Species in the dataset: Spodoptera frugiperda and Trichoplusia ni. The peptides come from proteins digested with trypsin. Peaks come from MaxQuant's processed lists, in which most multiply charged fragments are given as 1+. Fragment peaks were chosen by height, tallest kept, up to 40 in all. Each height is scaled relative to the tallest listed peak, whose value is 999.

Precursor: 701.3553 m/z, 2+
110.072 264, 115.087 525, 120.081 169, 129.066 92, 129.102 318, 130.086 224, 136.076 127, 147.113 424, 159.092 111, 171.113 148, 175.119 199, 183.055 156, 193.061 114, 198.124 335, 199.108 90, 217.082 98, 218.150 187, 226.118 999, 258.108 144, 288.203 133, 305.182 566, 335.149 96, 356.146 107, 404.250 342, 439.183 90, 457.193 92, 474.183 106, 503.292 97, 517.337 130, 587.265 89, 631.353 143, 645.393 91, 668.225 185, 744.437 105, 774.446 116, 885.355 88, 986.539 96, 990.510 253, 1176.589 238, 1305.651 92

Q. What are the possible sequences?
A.
- PQWSEEQIVSAK [0.99]

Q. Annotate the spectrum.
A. 129.102 [y1-H2O] | 130.086 [y1-NH3] | 147.113 [y1] | 159.092 [imm. W] | 198.124 [a2] | 217.082 [internal-SE] | 218.150 [y2] | 226.118 [b2] | 258.108 [internal-EQ] | 305.182 [y3] | 404.250 [y4] | 474.183 [internal-SEEQ] | 517.337 [y5] | 645.393 [y6] | 990.510 [y9] | 1176.589 [y10]

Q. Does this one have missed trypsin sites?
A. None.

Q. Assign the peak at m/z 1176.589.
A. The identity of the m/z 1176.589 peak is y10: the last 10 residues (WSEEQIVSAK), charge 1+.